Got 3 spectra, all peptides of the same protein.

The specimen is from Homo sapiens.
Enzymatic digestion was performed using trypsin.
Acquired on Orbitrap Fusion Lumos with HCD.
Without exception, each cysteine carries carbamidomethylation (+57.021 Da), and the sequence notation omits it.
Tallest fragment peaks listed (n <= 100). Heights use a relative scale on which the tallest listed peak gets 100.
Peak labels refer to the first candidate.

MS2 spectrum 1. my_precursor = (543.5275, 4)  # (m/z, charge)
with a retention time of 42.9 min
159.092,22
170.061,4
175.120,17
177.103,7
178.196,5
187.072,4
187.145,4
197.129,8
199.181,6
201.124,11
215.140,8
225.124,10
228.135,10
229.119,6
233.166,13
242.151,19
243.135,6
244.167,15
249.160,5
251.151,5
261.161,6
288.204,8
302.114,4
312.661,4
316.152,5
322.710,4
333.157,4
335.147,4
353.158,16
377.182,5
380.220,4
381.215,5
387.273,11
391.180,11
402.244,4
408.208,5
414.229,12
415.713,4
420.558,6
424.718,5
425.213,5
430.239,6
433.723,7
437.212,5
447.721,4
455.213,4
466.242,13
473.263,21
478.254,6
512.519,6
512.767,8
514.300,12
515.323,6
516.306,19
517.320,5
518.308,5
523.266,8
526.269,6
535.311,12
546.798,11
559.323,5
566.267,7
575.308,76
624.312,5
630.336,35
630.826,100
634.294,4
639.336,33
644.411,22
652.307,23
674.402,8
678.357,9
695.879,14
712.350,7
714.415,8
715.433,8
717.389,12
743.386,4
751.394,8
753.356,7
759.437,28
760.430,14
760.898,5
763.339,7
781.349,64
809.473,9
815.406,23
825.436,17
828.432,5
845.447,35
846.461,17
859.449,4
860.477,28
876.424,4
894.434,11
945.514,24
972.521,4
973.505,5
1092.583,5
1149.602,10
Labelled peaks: y1 +R = 175.12 | y2 +L = 288.20 | y3 +V = 387.27 | y5 +KE = 644.41 | y5^2+ = 322.71 | y6 +D = 759.44 | y6^2+ = 380.22 | y7 +W = 945.51 | y7^2+ = 473.26 | y8 +F = 1092.58 | y8^2+ = 546.80 | y9 +G = 1149.60 | y9^2+ = 575.31 | y10^2+ +Q = 639.34 | y11^2+ +L = 695.88 | b3 +SQH = 353.16 | b4 +L = 466.24 | b5 +G = 523.27 | b6 +E = 652.31 | b7 +E = 781.35 | b7^2+ = 391.18 | b8 +L = 894.43 | b8^2+ = 447.72 | y10-H2O^2+ = 630.34 | y10-NH3^2+ = 630.83 | y12-H2O^2+ = 751.39 | b3-H2O = 335.15 | b6-H2O = 634.29 | b7-H2O = 763.34 | b8-H2O = 876.42 | a6 = 624.31 | a7 = 753.36 | int GE = 187.07 | int EV-CO = 201.12 | int EL-CO = 215.14 | int EL-H2O = 225.12 | int EV = 229.12 | int LQ = 242.15 | int EL = 243.14 | int HL = 251.15 | int WD = 302.11 | int QGF = 333.16 | int HLGE = 437.21 | W immonium = 159.09
Proposed peptide: SQHLGEELQGFWDKEVLR, very strong, 99%

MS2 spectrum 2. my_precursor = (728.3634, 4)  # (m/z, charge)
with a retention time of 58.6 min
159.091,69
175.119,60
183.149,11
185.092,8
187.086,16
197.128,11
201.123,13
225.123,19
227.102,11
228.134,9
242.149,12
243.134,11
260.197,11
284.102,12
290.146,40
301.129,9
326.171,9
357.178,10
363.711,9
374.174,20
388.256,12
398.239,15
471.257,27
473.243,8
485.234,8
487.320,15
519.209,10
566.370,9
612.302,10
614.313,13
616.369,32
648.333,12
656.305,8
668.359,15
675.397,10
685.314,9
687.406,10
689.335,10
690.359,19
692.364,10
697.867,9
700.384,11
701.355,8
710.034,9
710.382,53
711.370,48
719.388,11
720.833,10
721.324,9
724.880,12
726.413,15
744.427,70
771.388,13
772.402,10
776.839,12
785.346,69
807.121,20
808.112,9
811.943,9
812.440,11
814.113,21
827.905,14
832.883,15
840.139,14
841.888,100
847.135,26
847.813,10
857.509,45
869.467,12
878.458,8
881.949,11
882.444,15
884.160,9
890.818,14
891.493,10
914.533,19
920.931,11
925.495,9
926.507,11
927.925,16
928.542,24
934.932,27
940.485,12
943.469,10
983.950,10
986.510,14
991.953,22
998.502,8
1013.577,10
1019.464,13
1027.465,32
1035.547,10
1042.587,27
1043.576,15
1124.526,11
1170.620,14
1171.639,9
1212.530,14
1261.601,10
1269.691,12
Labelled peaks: y2 +LK = 260.20 | y3 +Q = 388.26 | y4 +V = 487.32 | y5 +E = 616.37 | y6 +Q = 744.43 | y7 +L = 857.51 | y8 +A = 928.54 | y9 +N = 1042.59 | b4 = 471.26 | b11^2+ = 656.31 | b12^2+ +E = 720.83 | b13^2+ +E = 785.35 | b14^2+ +L = 841.89 | b15^2+ +W = 934.93 | b16^2+ +N = 991.95 | b17^2+ +A = 1027.47 | b17^3+ = 685.31 | y6-H2O = 726.41 | y6-H2O^2+ = 363.71 | b13-NH3^2+ = 776.84 | b14-H2O^2+ = 832.88 | int LDP = 326.17 | int QEV = 357.18 | int LDPF = 473.24 | int QEVQ = 485.23 | W immonium = 159.09
Proposed peptide: KNLDPFNEHTDEELWNALQEVQLK, very strong, 99%

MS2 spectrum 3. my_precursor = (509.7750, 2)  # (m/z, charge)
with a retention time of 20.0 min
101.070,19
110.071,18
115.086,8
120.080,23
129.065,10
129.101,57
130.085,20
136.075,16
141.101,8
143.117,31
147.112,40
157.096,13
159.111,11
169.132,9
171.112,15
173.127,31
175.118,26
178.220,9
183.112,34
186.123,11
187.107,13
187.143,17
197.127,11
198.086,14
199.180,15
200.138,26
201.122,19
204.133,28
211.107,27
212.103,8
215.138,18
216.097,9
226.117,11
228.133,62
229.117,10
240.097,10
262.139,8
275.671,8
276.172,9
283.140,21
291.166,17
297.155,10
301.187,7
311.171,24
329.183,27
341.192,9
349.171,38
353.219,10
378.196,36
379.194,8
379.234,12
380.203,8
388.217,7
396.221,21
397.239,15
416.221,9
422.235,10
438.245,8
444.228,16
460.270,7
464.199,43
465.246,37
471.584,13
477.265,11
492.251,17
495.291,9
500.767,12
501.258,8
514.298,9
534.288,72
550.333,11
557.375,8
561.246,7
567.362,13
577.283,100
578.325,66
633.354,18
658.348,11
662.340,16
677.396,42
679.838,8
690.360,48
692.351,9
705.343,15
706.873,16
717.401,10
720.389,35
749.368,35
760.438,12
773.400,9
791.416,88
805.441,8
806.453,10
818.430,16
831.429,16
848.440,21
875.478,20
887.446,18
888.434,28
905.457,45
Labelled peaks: y1 +K = 147.11 | y2 +D = 262.14 | y3 +S = 349.17 | y4 +D = 464.20 | y5 +I = 577.28 | y6 +I = 690.36 | y7 +T = 791.42 | y8 +N = 905.46 | b2 +LN = 228.13 | b3 +T = 329.18 | y1-H2O = 129.10 | y1-NH3 = 130.09 | y7-H2O = 773.40 | y8-H2O = 887.45 | y8-NH3 = 888.43 | y8-H2O^2+ = 444.23 | b2-NH3 = 211.11 | b3-H2O = 311.17 | a2 = 200.14 | a3 = 301.19 | prec-H2O^2+ = 500.77 | prec-NH3^2+ = 501.26
Proposed peptide: LNTIIDSDK, very strong, 99%

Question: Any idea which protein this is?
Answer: ATP-binding cassette sub-family C member 4 (ABCC4, O15439).

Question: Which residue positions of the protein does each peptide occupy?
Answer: SQHLGEELQGFWDKEVLR (53-70), KNLDPFNEHTDEELWNALQEVQLK (1133-1156), LNTIIDSDK (1235-1243).

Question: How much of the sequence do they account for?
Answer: Sequence coverage is 4% (51 of 1325 residues).